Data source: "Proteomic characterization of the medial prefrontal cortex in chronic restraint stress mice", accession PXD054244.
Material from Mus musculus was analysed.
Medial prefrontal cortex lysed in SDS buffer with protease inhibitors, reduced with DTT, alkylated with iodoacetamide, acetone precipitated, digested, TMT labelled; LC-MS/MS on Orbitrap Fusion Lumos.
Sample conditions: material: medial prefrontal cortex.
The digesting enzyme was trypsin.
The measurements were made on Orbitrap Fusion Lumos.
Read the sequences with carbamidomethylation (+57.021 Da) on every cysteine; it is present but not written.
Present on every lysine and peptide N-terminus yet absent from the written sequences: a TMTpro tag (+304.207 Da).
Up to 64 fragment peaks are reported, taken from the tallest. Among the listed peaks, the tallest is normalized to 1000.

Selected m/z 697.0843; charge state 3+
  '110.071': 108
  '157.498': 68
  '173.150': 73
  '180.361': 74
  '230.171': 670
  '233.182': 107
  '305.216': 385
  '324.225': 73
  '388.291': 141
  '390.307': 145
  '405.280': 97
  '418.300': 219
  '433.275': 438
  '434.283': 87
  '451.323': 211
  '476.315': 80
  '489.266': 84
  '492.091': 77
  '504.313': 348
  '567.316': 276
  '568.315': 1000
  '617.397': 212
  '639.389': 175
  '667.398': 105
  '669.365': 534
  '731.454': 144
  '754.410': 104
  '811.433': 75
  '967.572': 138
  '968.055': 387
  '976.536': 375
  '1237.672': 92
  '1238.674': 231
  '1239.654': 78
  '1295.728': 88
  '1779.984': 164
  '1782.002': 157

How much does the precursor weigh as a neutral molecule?
Multiplying (m/z − 1.00728) by 3 gives a neutral mass of 2088.231 Da.

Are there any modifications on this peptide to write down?
No, there is none to report.

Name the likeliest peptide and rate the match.
QALGGATKDMGK - near certain, 99%

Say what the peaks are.
305.22 is cleaved tag | 405.28 is a1+ | 433.28 is b1+ | 451.32 is y1+ | 476.32 is a2+ | 504.31 is b2+ | 617.40 is b3+ | 639.39 is y3+ | 754.41 is y4+

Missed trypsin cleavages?
1, namely after K8.

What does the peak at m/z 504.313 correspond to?
At m/z 504.313 the ion is b2+, which denotes the first 2 residues (QA), charge 1+.

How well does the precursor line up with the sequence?
That is an error of +6.1 ppm, since the calculated m/z is 697.0800.